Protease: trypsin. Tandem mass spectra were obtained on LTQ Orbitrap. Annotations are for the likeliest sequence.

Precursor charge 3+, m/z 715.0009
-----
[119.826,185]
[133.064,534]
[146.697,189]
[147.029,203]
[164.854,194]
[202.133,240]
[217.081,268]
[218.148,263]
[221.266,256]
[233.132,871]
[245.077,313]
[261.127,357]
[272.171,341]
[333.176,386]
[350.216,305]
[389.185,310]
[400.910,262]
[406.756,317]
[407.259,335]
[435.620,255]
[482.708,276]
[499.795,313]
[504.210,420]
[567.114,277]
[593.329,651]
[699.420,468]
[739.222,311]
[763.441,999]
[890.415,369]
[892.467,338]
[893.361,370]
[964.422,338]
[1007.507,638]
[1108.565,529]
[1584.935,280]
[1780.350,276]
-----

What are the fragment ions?
  218.148 y_2 +AK
  333.176 y_3 +D
  593.329 y_5 +FL
  763.441 y_7 +GI
  892.467 y_8 +E
  1007.507 y_9 +D
  1108.565 y_10 +T
  261.127 b_2 +M[+15.9949]L
  893.361 b_7
  964.422 b_8 +A
  233.132 a_2
  217.081 internal TD
  245.077 internal DE
  389.185 internal PQY
  504.210 internal PQYD

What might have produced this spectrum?
1) M[+15.9949]LPQYDEAATDEGIFLDAK - near certain, 99%

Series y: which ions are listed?
y2, y3, y5, y7, y8, y9 and y10.

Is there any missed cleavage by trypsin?
Zero.

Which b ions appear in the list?
b2, b7 and b8.

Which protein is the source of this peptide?
SART-1 family protein DOT2 (DOT2, Q9LFE0), residues 326 to 344; it is shared, with other genes numbering 1.